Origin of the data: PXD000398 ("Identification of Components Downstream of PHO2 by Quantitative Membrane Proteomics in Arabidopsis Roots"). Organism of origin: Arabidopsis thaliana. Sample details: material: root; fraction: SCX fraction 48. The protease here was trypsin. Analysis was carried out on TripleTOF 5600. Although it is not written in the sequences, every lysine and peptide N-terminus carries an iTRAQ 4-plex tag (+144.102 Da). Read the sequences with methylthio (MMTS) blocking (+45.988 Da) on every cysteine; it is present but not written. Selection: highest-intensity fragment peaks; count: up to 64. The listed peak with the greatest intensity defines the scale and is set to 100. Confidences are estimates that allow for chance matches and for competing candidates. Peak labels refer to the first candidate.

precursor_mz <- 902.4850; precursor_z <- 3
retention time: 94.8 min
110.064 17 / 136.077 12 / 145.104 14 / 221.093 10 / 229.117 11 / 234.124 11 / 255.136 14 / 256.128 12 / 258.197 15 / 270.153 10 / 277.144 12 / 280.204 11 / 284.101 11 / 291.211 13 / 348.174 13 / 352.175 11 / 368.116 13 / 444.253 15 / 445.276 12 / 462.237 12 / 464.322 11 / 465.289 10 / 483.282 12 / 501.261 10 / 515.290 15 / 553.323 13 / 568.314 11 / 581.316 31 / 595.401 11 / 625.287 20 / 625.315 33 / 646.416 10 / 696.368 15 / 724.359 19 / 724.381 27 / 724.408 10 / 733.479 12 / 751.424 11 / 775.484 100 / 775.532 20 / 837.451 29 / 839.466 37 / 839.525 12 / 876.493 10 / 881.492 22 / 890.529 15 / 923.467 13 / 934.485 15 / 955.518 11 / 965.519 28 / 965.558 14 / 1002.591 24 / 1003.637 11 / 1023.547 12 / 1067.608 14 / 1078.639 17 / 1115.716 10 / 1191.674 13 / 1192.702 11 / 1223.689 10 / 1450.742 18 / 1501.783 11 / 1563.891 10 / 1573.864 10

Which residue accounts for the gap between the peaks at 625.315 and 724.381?
The distance between the peaks is 99.066, which fits the residue mass of valine (V), 99.068.

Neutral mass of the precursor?
2704.433 Da, from (m/z − 1.00728) × 3.

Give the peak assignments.
mz,ion
136.08,immonium Y
258.20,b1
465.29,y4-NH3
595.40,y5
625.32,b4
724.38,b5
775.48,y7-CH4SO
837.45,b6
839.47,y7
965.52,b7
1067.61,y9
1191.67,b9
1501.78,b11

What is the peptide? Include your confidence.
LHDDVLQILYM[Oxidation]HLDPM[Oxidation]LPLPR
Posterior probability: 0.99